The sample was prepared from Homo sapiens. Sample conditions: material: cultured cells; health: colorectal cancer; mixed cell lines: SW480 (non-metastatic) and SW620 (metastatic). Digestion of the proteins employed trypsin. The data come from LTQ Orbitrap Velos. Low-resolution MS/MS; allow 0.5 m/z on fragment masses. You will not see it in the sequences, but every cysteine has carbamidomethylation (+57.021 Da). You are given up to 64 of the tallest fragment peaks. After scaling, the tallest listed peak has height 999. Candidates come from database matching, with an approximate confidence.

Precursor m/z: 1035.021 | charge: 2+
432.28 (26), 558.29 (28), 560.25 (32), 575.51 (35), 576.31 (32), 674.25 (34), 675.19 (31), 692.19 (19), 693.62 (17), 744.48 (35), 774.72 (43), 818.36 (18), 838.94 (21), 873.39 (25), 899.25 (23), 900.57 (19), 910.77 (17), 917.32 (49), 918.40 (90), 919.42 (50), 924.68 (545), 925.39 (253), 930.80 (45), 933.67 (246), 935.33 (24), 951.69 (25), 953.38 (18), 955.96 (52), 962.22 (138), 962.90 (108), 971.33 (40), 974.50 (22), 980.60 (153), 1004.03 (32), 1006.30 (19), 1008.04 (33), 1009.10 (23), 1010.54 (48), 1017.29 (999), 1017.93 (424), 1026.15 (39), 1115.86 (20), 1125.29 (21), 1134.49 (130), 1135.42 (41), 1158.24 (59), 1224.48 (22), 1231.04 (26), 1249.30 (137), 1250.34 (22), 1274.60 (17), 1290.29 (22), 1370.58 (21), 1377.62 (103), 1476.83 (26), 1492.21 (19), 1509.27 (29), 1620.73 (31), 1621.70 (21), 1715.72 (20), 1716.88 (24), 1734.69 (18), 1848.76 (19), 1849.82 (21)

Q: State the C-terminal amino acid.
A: It is lysine (K).

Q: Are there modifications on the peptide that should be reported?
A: No, nothing to report.

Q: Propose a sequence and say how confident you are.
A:
  QYTEAVKDCTEALKLDGK (prob. 0.99)

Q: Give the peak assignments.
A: 432.28 y4, 560.25 y5, 744.48 y7, 873.39 y8, 974.50 y9, 1134.49 y10, 1249.30 y11, 1377.62 y12, 1476.83 y13, 838.94 y15^2, 692.19 b6, 935.33 b8, 933.67 b16^2, 674.25 b6-18, 917.32 b8-18, 918.40 b8-17, 1620.73 b14-17, 1848.76 b16-17, 924.68 b16-18^2, 962.22 b17^2 or y17-18^2, 1026.15 precursor-18^2, 919.42 b8-17 13C, 1135.42 y10 13C, 1250.34 y11 13C, 1621.70 b14-17 13C, 1849.82 b16-17 13C

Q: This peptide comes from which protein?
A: Mitochondrial import receptor subunit TOM34 (TOMM34, Q15785), residues 242 to 259.